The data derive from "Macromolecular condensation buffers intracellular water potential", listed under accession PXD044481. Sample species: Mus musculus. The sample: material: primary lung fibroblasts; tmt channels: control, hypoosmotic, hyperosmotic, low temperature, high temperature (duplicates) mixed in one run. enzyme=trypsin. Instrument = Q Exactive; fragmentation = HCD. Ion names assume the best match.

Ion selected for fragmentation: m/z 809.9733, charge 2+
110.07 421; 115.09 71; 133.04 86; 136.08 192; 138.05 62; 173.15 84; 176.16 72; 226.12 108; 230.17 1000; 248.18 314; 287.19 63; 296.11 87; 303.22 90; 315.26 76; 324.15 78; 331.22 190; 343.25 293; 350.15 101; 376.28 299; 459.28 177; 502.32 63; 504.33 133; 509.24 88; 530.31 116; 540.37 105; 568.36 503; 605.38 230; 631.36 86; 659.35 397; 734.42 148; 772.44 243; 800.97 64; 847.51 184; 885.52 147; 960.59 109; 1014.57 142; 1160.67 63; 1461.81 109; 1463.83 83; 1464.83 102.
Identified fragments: {"cleaved tag": 230.17, "b4": 659.35, "y1": 376.28, "b5": 772.44, "y3": 605.38, "b1": 331.22, "y5": 847.51, "b2": 459.28, "y4": 734.42, "b6": 885.52, "b7": 1014.57, "y2": 504.33, "b3": 530.31, "y6": 960.59, "a1": 303.22, "a4": 631.36, "prec-H2O++": 800.97, "a3": 502.32, "y8": 1160.67}
Likeliest peptide: (tmt)-TQAEILETQK(tmt)
Confidence: very high
Modified residues: a TMT 6/10/11-plex tag on the N-terminus and a TMT 6/10/11-plex tag on K10
Matched intensity: 56%
Backbone bonds with an ion: 9 of 9
Species: Mus musculus